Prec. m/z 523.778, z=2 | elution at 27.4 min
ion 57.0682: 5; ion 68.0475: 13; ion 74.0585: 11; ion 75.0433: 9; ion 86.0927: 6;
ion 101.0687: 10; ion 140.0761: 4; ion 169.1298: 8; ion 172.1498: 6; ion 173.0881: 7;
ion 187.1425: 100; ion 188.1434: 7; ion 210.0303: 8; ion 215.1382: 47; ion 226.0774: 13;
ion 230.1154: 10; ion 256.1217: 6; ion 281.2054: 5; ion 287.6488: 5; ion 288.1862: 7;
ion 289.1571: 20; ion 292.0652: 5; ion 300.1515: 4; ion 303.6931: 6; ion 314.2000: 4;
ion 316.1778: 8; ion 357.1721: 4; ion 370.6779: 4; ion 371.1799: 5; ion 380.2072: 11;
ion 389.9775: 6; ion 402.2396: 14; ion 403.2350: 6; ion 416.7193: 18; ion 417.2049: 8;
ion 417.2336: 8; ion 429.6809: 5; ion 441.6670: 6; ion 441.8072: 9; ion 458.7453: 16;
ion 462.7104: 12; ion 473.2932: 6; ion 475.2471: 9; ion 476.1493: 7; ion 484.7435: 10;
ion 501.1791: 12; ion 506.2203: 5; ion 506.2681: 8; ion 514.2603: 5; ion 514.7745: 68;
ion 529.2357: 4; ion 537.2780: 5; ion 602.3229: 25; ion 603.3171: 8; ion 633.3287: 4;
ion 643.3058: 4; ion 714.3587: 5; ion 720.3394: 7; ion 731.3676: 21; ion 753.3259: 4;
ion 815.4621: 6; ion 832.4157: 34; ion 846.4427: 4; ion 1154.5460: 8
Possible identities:
  TLTEEALNR - 0.98
PTMs: none; Chemical formula: C43H75N13O17; Bonds covered: 5 of 8; Source protein: protein-serine/threonine phosphatase (L484_009608, W9SHZ4)
Peak assignments: immonium T = 74.0585, a(2) = 187.1425, a(2) iso1 = 188.1434, b(2) = 215.1382, a(3) = 288.1862, y(2) = 289.1571, y(3) = 402.2396, y(7)^2+ = 416.7193, prec-H2O^2+ = 514.7745, y(5) = 602.3229, y(6) = 731.3676, y(7) = 832.4157

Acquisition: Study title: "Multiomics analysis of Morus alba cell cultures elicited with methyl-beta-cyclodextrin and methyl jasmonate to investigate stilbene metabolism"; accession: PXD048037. The sample was taken from Morus alba. Experimental condition: material: suspension culture cells; extract: total protein, phenol extraction, tryptic digest. Digestion: trypsin. Recorded with CID fragmentation (instrument: 6550 iFunnel Q-TOF LC/MS).